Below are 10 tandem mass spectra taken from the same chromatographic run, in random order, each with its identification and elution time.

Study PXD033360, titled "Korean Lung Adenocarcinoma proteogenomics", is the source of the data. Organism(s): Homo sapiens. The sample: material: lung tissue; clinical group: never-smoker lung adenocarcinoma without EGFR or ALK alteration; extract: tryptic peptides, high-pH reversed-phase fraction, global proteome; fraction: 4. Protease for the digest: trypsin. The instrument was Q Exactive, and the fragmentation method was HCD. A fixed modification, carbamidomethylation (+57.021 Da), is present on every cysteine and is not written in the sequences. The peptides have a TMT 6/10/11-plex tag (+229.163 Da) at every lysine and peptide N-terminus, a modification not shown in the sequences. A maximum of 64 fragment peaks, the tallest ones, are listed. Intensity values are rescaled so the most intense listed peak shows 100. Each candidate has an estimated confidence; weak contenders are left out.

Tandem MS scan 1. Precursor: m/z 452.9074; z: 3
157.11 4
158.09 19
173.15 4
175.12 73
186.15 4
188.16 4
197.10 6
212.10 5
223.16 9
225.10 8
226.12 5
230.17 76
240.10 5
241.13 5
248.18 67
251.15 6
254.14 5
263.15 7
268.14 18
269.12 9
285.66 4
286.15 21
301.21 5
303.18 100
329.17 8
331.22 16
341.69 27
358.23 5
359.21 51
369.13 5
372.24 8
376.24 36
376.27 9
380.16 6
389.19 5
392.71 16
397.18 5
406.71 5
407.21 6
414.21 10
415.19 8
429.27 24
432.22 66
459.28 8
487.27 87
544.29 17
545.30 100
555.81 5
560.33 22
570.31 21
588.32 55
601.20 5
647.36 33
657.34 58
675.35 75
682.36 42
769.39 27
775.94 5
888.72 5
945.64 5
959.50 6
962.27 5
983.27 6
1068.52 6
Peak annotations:
y_1 +R 175.12
y_2 +Q 303.18
y_3 +E 432.22
y_4 +L 545.30
y_5 +H 682.36
y_5++ 341.69
y_6 +S 769.39
b_1 +E 359.21
b_2 +Q 487.27
b_3 +T 588.32
b_4 +S 675.35
b_5++ +H 406.71
y_1-H2O 157.11
y_1-NH3 158.09
y_2-NH3 286.15
y_3-H2O 414.21
y_3-NH3 415.19
b_3-H2O 570.31
b_4-H2O 657.34
a_1 331.22
a_2 459.28
a_3 560.33
a_4 647.36
internal SH-CO 197.10
internal HL-CO 223.16
internal SH 225.10
internal HL 251.15
intact tag 230.17
Candidate: EQTSHLEQR
Match confidence: firm
Other contenders: n/a
Elution time: 59.0 minutes

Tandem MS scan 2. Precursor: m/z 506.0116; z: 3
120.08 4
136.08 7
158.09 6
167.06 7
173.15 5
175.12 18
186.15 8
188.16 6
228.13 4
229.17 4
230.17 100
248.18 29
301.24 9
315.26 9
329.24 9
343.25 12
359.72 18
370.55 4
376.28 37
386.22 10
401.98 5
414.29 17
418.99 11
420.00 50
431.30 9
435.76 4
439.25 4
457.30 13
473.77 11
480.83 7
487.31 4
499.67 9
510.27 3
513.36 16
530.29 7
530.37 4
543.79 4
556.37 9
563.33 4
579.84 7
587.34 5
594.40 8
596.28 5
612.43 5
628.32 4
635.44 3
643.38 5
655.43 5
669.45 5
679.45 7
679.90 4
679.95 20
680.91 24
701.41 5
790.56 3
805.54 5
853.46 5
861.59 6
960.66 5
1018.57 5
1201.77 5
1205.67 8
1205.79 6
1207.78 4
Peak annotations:
y_1 +K 376.28
y_3 +GK 790.56
y_4 +A 861.59
y_4++ 431.30
y_5 +V 960.66
y_5++ 480.83
y_6++ +V 530.37
y_7++ +Q 594.40
b_1 +V 329.24
b_2 +Q 457.30
b_3 +V 556.37
b_4 +V 655.43
a_1 301.24
intact tag 230.17
Candidate: VQVVAGKK
Match confidence: firm
Other contenders: n/a
Elution time: 99.5 minutes

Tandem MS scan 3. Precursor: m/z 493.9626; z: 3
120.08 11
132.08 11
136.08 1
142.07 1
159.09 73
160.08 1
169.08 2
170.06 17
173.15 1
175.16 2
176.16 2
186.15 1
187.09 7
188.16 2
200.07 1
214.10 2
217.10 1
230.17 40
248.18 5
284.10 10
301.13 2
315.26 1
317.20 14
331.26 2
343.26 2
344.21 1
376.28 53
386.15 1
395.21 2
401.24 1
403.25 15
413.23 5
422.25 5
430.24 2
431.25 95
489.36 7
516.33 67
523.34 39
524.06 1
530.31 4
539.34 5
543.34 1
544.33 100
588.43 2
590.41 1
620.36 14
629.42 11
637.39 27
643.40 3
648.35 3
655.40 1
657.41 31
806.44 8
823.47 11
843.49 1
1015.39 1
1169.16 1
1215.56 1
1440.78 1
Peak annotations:
y_1 +K 376.28
y_2 +F 523.34
y_3 +N 637.39
y_4 +W 823.47
b_1 +S 317.20
b_2 +N 431.25
b_3 +L 544.33
b_4 +I 657.41
b_5 +W 843.49
y_3-NH3 620.36
y_4-NH3 806.44
b_2-H2O 413.23
a_2 403.25
a_3 516.33
a_4 629.42
internal WN 301.13
immonium F 120.08
immonium W 159.09
intact tag 230.17
Candidate: SNLIWNFK
Match confidence: firm
Other contenders: n/a
Elution time: 160.0 minutes

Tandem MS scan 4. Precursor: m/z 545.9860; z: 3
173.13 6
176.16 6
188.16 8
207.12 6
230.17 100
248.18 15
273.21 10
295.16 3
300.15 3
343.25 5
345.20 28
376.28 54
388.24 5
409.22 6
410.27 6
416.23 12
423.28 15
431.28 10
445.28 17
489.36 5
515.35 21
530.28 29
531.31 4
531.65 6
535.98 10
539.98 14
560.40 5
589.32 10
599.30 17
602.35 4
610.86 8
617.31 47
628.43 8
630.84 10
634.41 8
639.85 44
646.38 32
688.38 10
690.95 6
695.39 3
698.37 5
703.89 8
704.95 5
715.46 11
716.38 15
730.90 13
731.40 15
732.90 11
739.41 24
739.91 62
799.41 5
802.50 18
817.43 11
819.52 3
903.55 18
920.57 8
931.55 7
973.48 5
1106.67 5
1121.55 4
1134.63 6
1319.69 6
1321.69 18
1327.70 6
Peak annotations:
y_1 +K 376.28
y_5 819.52
y_5++ 410.27
y_6 +T 920.57
y_8 +SV 1106.67
y_9++ +N 610.86
y_10++ +A 646.38
b_1 +D 345.20
b_2 +A 416.23
b_3 +N 530.28
b_4 +S 617.31
b_5 +V 716.38
b_6 +T 817.43
b_10++ 630.84
y_2-NH3 515.35
y_3-NH3 628.43
y_4-NH3 715.46
y_5-NH3 802.50
y_6-NH3 903.55
y_9-NH3++ 602.35
b_4-H2O 599.30
b_5-H2O 698.37
b_6-H2O 799.41
b_8-H2O 973.48
a_2 388.24
a_4 589.32
a_5 688.38
prec-H2O+++ 539.98
intact tag 230.17
Candidate: DANSVTSSLRK
Match confidence: firm
Other contenders: n/a
Elution time: 99.7 minutes

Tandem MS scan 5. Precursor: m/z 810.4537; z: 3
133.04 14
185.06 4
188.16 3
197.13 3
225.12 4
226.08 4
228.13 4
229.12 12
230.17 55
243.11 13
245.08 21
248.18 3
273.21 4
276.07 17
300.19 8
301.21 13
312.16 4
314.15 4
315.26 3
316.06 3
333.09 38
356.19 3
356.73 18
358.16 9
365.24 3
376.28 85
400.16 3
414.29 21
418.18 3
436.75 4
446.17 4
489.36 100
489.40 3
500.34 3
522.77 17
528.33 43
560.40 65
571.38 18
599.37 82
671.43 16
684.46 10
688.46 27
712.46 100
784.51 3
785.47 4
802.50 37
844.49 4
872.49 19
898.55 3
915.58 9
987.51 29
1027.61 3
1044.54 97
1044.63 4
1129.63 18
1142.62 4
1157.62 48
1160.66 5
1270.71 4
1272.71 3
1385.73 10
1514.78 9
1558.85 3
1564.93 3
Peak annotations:
y_1 +K 376.28
y_2 +L 489.36
y_3 +A 560.40
y_4 +Q 688.46
y_5 +N 802.50
y_6 +L 915.58
y_7 +E 1044.63
b_1 +A 301.21
b_2 +L 414.29
b_3 +N 528.33
b_4 +A 599.37
b_5 +L 712.46
b_6 +C 872.49
b_7 +D 987.51
b_8 +G 1044.54
b_9 +L 1157.62
b_10 +I 1270.71
b_11 +D 1385.73
b_12 +E 1514.78
y_4-NH3 671.43
y_5-NH3 785.47
y_7-NH3 1027.61
y_8-NH3 1142.62
a_1 273.21
a_3 500.34
a_4 571.38
a_5 684.46
a_6 844.49
a_9 1129.63
internal LN 228.13
internal ID 229.12
internal NQ 243.11
internal DE 245.08
internal CD 276.07
internal NQA 314.15
internal CDG 333.09
internal LNQ 356.19
internal IDE 358.16
internal LCDG 446.17
immonium C(cam) 133.04
intact tag 230.17
Candidate: ALNALCDGLIDELNQALK
Match confidence: firm
Other contenders: n/a
Elution time: 180.0 minutes

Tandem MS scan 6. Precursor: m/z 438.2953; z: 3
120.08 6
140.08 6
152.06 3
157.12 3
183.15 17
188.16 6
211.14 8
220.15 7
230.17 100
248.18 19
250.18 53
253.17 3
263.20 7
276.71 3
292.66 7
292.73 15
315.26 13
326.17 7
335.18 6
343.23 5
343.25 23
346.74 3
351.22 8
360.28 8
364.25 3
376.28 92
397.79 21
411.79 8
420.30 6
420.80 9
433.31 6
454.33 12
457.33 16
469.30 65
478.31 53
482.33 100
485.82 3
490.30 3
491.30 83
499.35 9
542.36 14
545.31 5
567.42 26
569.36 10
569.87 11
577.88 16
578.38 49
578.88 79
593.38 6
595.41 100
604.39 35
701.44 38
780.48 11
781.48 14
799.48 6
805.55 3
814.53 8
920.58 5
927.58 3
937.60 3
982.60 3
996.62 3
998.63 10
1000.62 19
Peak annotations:
y_1 +K 376.28
y_2 +D 491.30
y_3 +L 604.39
y_4 +P 701.44
y_4++ 351.22
y_5 +L 814.53
y_6++ +R 485.82
b_1 +L 343.25
b_2 +R 499.35
b_2++ 250.18
b_5++ +LPL 411.79
b_6 +D 937.60
b_6++ 469.30
b_2-NH3 482.33
b_3-NH3 595.41
b_4-NH3++ 346.74
b_5-NH3 805.55
b_6-NH3 920.58
a_1 315.26
internal LP-CO 183.15
internal LP 211.14
internal PLD 326.17
intact tag 230.17
Candidate: LRLPLDK
Match confidence: firm
Other contenders: n/a
Elution time: 131.2 minutes

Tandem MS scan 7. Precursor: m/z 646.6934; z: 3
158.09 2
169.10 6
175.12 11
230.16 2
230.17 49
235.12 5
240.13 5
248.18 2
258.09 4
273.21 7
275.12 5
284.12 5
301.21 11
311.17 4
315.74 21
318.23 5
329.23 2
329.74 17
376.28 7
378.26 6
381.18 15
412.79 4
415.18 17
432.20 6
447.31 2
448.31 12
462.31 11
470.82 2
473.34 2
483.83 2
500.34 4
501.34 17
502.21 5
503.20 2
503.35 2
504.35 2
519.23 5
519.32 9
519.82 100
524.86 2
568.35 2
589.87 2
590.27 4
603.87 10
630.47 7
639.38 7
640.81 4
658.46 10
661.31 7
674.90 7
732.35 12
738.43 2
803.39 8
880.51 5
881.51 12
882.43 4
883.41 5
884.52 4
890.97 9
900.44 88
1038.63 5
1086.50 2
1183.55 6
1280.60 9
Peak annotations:
y_1 +R 175.12
y_3 +PC 432.20
y_4 +S 519.23
y_5 +A 590.27
y_6 +A 661.31
y_7 +A 732.35
y_8 +A 803.39
y_9 +P 900.44
y_11 +AD 1086.50
y_12 +P 1183.55
y_13 +P 1280.60
y_13++ 640.81
b_1 +A 301.21
b_2 +K 658.46
b_2++ 329.74
b_3++ +P 378.26
b_5++ +PA 462.31
b_6 +D 1038.63
b_6++ 519.82
b_7++ +P 568.35
b_8++ +A 603.87
b_9++ +A 639.38
b_10++ +A 674.90
y_1-NH3 158.09
y_3-NH3 415.18
y_4-NH3 502.21
y_9-H2O 882.43
y_9-NH3 883.41
a_1 273.21
a_2 630.47
internal PA 169.10
internal PAA 240.13
internal PC 258.09
internal PAD 284.12
internal PAAA 311.17
internal PPAD 381.18
intact tag 230.17
Candidate: AKPPADPAAAASPCR
Match confidence: firm
Other contenders: n/a
Elution time: 89.8 minutes

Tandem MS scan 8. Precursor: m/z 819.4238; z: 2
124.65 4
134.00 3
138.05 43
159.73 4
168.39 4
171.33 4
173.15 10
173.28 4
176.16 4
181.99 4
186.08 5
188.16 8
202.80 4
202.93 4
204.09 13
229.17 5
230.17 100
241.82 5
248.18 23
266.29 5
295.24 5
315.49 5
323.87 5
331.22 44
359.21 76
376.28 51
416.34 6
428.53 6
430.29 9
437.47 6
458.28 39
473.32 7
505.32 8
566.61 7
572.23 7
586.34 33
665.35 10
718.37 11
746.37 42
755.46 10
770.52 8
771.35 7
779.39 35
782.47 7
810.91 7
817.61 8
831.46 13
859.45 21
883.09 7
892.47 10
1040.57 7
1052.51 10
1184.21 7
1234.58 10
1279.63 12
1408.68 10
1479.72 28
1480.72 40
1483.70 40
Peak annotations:
y_1 +K 376.28
y_2 +E 505.32
y_3 +C 665.35
y_4 +N 779.39
y_5 +I 892.47
y_6 +C 1052.51
y_8 +VQ 1279.63
b_1 +E 359.21
b_2 +V 458.28
b_3 +Q 586.34
b_4 +C 746.37
b_5 +I 859.45
a_1 331.22
a_2 430.29
a_4 718.37
a_5 831.46
prec-NH3++ 810.91
intact tag 230.17
Candidate: EVQCINCEK
Match confidence: firm
Other contenders: n/a
Elution time: 100.5 minutes

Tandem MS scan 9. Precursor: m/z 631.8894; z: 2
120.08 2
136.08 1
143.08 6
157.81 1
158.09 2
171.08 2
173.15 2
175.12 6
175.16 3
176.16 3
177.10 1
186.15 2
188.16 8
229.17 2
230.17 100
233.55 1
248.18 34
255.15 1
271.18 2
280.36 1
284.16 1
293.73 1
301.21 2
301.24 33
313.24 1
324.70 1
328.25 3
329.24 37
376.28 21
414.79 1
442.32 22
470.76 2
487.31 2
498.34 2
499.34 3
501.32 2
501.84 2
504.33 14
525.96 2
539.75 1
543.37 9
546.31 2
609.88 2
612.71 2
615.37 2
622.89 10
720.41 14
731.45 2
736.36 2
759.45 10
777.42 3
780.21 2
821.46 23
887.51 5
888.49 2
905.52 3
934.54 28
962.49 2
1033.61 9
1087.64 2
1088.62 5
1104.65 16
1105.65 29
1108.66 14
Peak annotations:
y_1 +K 376.28
y_2 +Q 504.33
y_4 +SE 720.41
y_5 +T 821.46
y_6 +L 934.54
b_1 +V 329.24
b_2 +L 442.32
b_3 +T 543.37
b_5 +SE 759.45
b_6 +Q 887.51
y_2-NH3 487.31
y_3-H2O 615.37
a_1 301.24
a_5 731.45
prec-H2O++ 622.89
intact tag 230.17
Candidate: VLTSEQK
Match confidence: firm
Other contenders: n/a
Elution time: 101.6 minutes

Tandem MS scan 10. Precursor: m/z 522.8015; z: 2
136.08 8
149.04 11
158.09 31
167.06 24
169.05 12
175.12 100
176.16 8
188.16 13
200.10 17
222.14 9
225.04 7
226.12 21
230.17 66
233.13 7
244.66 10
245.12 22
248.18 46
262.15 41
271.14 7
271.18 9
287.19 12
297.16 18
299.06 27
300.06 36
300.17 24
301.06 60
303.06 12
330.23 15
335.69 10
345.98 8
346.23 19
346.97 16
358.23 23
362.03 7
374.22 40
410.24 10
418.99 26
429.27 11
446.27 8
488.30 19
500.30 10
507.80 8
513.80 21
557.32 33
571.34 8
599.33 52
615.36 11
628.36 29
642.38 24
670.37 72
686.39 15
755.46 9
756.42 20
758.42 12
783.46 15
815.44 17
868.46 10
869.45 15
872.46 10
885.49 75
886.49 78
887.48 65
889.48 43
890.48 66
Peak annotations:
y_1 +R 175.12
y_2 +S 262.15
y_4 +AI 446.27
y_7 +SPQ 758.42
b_1 +G 287.19
b_2 +S 374.22
b_4 +PQ 599.33
b_5 +A 670.37
b_6 +I 783.46
y_1-NH3 158.09
y_2-NH3 245.12
a_2 346.23
a_4 571.34
a_5 642.38
a_6 755.46
prec-H2O++ 513.80
internal PQA 297.16
internal PQAI 410.24
intact tag 230.17
Candidate: GSPQAISR
Match confidence: firm
Other contenders: n/a
Elution time: 71.7 minutes